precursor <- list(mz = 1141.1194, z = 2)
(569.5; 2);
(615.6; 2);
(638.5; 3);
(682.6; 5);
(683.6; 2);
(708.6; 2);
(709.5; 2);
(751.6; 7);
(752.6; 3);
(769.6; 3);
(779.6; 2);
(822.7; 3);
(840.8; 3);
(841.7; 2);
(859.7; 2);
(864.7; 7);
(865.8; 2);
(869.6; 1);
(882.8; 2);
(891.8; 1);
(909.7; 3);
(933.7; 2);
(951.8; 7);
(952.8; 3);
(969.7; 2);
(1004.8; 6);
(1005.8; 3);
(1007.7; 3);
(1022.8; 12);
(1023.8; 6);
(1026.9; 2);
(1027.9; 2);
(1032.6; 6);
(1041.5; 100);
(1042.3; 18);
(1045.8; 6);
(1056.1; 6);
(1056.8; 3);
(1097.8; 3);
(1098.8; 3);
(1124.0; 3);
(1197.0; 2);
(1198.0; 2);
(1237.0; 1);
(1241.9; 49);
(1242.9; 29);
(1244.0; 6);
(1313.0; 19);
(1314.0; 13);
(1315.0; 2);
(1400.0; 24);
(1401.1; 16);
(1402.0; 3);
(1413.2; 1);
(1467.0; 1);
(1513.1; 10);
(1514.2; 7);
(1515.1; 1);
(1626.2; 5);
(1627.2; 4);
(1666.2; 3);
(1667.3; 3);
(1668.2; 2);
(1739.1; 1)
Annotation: 615.6 [y7], 859.7 [y9], 1045.8 [y11], 1241.9 [y13], 1313.0 [y14], 1400.0 [y15], 1513.1 [y16], 1626.2 [y17], 1041.5 [y22(2+)], 1097.8 [y23(2+)], 769.6 [b8], 882.8 [b9], 969.7 [b10], 638.5 [b7-H2O], 751.6 [b8-H2O], 864.7 [b9-H2O], 951.8 [b10-H2O], 1022.8 [b11-H2O], 865.8 [b9-H2O+i], 952.8 [b10-H2O+i], 1242.9 [y13+i], 1314.0 [y14+i], 1401.1 [y15+i], 1514.2 [y16+i], 1627.2 [y17+i]
Peptide matches:
1. SIPGSDVLLSAPVSVEDVAGAAVK: 0.90
Calculated mass: 2280.2213 Da
Explained intensity: 73%
Backbone bonds with an ion: 10 of 23
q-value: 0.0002
Neutral mass: 2280.224 Da

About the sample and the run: The sample was obtained from Selaginella moellendorffii. Experimental condition: run type: fraction series; material: green tissue; extract: native protein extract, size exclusion chromatography; fraction: SEC fraction 04. Proteins were proteolysed with trypsin. Analysis was carried out on Orbitrap Fusion Lumos. Expect fragment mass errors of up to 0.5 m/z.